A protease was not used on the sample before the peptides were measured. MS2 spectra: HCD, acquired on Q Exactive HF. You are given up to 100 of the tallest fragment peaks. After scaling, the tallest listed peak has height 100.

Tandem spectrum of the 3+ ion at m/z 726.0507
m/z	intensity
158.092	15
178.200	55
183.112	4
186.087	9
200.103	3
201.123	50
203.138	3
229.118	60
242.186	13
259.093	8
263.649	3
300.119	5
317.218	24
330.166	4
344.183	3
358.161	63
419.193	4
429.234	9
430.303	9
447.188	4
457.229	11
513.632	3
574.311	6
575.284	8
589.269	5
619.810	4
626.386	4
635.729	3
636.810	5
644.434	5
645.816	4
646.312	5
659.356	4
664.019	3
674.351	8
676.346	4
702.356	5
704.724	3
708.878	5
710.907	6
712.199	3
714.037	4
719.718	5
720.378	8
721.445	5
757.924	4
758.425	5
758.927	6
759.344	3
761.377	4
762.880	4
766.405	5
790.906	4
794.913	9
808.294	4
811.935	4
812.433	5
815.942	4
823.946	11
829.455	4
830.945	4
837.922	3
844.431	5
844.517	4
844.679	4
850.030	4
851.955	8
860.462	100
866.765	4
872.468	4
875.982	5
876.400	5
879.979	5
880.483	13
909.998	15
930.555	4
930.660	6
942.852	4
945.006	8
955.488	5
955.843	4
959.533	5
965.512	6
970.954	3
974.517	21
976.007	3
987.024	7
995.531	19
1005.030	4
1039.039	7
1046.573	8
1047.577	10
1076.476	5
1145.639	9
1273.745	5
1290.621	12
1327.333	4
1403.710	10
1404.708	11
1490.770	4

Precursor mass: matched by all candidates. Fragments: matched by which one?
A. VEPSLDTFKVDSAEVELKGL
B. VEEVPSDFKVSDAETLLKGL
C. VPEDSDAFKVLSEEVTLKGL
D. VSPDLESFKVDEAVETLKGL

Choose B, VEEVPSDFKVSDAETLLKGL.

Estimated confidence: 0.99
Peak annotations:
- 860.462: y16++
- 358.161: b3
- 229.118: b2
- 201.123: a2
- 317.218: y3
- 974.517: y18++
- 909.998: y17++
- 242.186: LK internal
- 457.229: b4
- 1047.577: y10 isotope
- 1145.639: y11
- 430.303: y4
- 429.234: a4
- 259.093: EE internal
- 720.378: p-NH3+++
- 851.955: y16-NH3++
- 575.284: PSDFK internal
- 1046.573: y10
- 674.351: PSDFKV internal
- 1039.039: y19++
- 965.512: y18-H2O++
- 710.907: y13++
- 1273.745: y12
- 300.119: PSD internal
- 644.434: y6
- 812.433: y15++ isotope
- 959.533: y9
- 844.517: y8
- 447.188: PSDF internal
- 811.935: y15++
- 330.166: a3
- 344.183: ETL internal